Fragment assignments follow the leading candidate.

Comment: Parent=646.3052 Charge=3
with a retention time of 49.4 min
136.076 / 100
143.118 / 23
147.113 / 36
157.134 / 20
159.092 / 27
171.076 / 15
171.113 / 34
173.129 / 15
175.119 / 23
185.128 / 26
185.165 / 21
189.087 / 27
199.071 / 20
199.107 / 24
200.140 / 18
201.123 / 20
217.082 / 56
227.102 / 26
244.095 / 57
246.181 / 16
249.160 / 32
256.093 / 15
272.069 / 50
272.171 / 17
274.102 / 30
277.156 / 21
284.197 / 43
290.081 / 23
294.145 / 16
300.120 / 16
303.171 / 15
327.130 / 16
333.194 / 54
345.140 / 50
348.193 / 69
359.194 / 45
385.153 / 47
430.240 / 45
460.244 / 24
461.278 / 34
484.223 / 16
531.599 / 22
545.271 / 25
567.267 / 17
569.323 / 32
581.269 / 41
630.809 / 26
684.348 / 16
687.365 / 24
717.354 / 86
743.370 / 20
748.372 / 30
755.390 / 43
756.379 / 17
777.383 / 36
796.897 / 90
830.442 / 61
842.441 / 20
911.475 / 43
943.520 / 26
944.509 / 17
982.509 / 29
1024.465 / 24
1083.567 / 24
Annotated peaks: y1 +K = 147.113 | y2 +W = 333.194 | y4 +HV = 569.323 | y5 +D = 684.348 | y6 +A = 755.390 | y8 +GV = 911.475 | y9 +A = 982.509 | y10 +T = 1083.567 | y13++ +PEW = 748.372 | y14++ +P = 796.897 | b3 +AGD = 244.095 | b4 +T = 345.140 | b4-H2O = 327.130 | int GDT-H2O = 256.093 | int GDT = 274.102 | imm W = 159.092
Interpretation: AGDTPPEWTAGVADHVWK
P(correct): 90%
Modifications: none; Calculated monoisotopic mass: 1935.9115 Da; Share of listed intensity explained: 29%; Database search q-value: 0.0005; Neutral mass: 1935.894 Da; Order not shown by the fragments: A1-D3, P6-W8, G11-V12, H15-V16

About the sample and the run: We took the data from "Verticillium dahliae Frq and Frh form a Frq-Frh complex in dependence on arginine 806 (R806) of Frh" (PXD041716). Organism: Verticillium dahliae JR2. Experimental condition: strain: JR2; material: mycelium; medium: simulated xylem medium (liquid); time: 2 days. Digestion: trypsin. Instrument and fragmentation method: Q Exactive HF, HCD.